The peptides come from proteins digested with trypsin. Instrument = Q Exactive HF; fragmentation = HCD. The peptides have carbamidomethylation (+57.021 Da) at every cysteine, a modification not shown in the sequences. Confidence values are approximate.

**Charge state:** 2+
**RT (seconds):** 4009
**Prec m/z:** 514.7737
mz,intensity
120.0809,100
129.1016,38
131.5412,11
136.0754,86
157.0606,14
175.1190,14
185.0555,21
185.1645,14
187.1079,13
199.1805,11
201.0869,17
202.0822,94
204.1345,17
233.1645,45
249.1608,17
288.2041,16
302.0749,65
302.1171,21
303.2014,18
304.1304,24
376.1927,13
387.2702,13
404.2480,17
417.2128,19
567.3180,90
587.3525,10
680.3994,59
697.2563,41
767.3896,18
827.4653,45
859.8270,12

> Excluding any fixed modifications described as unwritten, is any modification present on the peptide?
Nope.

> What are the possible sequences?
SNFLYTVGK (0.99)

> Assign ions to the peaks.
imm F 120.0809; y1-H2O 129.1016; imm Y 136.0754; b2-NH3 185.0555; y2-NH3 187.1079; b2 202.0822; y2 204.1345; y3 303.2014; y4 404.2480; y5 567.3180; y6 680.3994; y7 827.4653

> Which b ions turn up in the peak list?
b2.

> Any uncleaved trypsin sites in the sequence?
None were missed.

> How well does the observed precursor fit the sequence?
The deviation from the calculated m/z of 514.7742 is -1.0 ppm.

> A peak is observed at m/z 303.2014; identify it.
Peak m/z 303.2014 -> y3: the last 3 residues (VGK), charge 1+.